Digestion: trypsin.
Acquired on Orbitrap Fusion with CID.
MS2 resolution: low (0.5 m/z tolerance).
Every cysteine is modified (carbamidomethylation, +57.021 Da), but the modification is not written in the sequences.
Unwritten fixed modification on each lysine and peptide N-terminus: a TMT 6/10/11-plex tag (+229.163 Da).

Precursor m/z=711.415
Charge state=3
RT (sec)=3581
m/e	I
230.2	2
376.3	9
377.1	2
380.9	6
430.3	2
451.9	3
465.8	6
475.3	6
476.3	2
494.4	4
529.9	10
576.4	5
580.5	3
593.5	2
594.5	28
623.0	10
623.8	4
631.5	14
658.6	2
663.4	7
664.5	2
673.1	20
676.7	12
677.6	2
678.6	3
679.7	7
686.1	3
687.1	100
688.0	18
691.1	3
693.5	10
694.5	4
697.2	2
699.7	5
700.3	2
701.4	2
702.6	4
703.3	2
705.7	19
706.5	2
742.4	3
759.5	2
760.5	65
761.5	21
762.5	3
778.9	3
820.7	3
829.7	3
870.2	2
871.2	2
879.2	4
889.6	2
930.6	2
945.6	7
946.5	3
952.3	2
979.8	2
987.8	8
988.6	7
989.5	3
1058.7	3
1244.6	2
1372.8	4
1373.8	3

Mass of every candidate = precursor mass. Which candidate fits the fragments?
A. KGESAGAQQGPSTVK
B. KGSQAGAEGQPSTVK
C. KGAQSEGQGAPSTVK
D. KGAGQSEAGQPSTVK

Answer B: KGSQAGAEGQPSTVK. b and y ions with a match: 18 for A, 23 for B, 16 for C and 17 for D.

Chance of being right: 0.99
Assignments: 376.3 -> y1, 377.1 -> y1 isotope, 380.9 -> y5^2, 465.8 -> b5^2, 475.3 -> y2, 476.3 -> y2 isotope, 494.4 -> b6^2, 529.9 -> b7^2, 576.4 -> y3, 594.5 -> b8^2, 623.0 -> b9^2, 663.4 -> y4, 664.5 -> y4 isotope, 687.1 -> b10^2, 701.4 -> y12^2, 705.7 -> precursor-H2O^3, 742.4 -> y5-H2O, 760.5 -> y5, 761.5 -> y5 isotope, 778.9 -> b12^2, 879.2 -> b14^2, 930.6 -> b5, 945.6 -> y7, 946.5 -> y7 isotope, 1058.7 -> b7, 1244.6 -> b9, 1372.8 -> b10, 1373.8 -> b10 isotope